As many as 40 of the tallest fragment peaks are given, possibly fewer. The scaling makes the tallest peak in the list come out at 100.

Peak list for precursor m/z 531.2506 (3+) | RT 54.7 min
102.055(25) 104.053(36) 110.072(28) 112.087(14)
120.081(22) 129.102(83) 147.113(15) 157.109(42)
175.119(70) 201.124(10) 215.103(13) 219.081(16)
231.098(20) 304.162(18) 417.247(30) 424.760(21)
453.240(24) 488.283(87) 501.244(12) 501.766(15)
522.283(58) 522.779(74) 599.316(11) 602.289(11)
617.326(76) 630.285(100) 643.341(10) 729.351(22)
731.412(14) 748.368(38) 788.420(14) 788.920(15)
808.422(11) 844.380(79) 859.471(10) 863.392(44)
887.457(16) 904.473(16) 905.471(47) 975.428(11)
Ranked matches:
1. AREGSEVDMEALER 0.99
PTMs: none
Formula: C63H106N20O26S
Calculated mass: 1590.7308 Da
Precursor error: -0.5 ppm
Intensity explained: 58%
Bonds covered: 9 of 13
Species: Mus musculus
Neutral mass: 1590.730 Da
Order not fixed by the main ion series: A1-S5
Matched peaks: 175.119 = y1, 304.162 = y2, 417.247 = y3, 488.283 = y4, 617.326 = y5, 748.368 = y6, 863.392 = y7, 501.244 = b5, 630.285 = b6, 729.351 = b7, 844.380 = b8, 975.428 = b9, 157.109 = y1-H2O, 599.316 = y5-H2O, 602.289 = a6, 215.103 = int VD, 102.055 = Imm-E, 104.053 = Imm-M, 112.087 = Imm-R-NH3

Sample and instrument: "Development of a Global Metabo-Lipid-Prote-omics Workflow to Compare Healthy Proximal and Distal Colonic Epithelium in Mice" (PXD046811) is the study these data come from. Sample species: Mus musculus. Experimental condition: genotype: wild type; health: healthy. Enzyme used for proteolysis: trypsin. Instrument used: Q Exactive HF-X. Fragmentation used: HCD.